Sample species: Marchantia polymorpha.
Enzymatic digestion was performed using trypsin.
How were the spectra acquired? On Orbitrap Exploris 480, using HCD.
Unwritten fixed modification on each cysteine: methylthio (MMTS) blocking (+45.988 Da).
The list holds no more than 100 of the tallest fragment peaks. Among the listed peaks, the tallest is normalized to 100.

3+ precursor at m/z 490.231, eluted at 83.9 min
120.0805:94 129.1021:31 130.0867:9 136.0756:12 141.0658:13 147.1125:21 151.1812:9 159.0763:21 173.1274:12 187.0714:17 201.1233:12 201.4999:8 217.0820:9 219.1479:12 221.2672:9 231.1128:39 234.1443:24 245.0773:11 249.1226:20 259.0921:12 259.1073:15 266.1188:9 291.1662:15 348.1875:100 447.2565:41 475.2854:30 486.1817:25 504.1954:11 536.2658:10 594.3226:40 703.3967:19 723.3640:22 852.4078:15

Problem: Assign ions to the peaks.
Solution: y1 +K = 147.11, y2 +S = 234.14, y3 +G = 291.17, y4 +G = 348.19, y5 +V = 447.26, y6 +F = 594.32, y7 +E = 723.36, y8 +E = 852.41, b2 +AD = 187.07, b5 +ETS = 504.20, y1-H2O = 129.10, y1-NH3 = 130.09, b5-H2O = 486.18, a2 = 159.08, int. SL-CO = 173.13, int. SL = 201.12, int. DE-CO = 217.08, int. DE = 245.08, int. EE = 259.09, immonium F = 120.08

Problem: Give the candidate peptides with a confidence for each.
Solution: ADETSLEEFVGGSK (almost certain)

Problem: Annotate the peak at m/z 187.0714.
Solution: The peak at m/z 187.0714 is b2: the first 2 residues (AD), charge 1+.

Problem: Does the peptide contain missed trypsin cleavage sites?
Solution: Zero missed sites.

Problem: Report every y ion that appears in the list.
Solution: y1, y2, y3, y4, y5, y6, y7 and y8.